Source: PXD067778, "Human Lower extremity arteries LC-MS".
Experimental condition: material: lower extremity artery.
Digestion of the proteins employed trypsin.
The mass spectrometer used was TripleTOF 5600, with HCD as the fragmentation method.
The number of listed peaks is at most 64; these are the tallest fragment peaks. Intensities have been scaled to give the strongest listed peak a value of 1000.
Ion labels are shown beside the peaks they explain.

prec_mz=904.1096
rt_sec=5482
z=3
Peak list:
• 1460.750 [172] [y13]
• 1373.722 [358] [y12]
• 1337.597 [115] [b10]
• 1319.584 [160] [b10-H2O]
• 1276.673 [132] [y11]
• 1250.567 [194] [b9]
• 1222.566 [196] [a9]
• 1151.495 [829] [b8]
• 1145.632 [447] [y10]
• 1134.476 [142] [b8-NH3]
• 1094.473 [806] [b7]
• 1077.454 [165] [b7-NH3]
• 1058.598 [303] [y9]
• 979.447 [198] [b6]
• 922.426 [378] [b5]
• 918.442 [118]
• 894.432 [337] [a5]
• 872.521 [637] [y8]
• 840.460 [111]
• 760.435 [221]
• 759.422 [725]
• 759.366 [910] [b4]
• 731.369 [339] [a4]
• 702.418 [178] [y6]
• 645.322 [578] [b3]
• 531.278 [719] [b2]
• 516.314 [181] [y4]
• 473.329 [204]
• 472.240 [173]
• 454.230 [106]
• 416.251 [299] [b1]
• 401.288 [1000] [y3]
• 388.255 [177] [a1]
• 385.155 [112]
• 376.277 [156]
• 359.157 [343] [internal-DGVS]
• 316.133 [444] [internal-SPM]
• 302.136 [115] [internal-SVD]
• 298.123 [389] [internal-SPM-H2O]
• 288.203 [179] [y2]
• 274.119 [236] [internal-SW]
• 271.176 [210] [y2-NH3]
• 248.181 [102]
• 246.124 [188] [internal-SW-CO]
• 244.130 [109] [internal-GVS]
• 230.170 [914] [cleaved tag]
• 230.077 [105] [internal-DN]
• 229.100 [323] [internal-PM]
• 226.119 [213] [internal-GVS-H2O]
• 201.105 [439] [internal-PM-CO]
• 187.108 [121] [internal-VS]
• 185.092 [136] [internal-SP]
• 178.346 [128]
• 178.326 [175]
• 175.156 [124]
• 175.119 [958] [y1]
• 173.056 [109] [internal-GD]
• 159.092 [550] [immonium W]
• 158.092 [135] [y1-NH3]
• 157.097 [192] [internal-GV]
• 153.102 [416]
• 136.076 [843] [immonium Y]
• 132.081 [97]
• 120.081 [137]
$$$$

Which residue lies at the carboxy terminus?
Arginine, symbol R.

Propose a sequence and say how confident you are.
1. (+229.16)-WDNNYGDGVSPMSWIGSVDILR | very high, 99%

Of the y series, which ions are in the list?
y1, y2, y3, y4, y6, y8, y9, y10, y11, y12 and y13.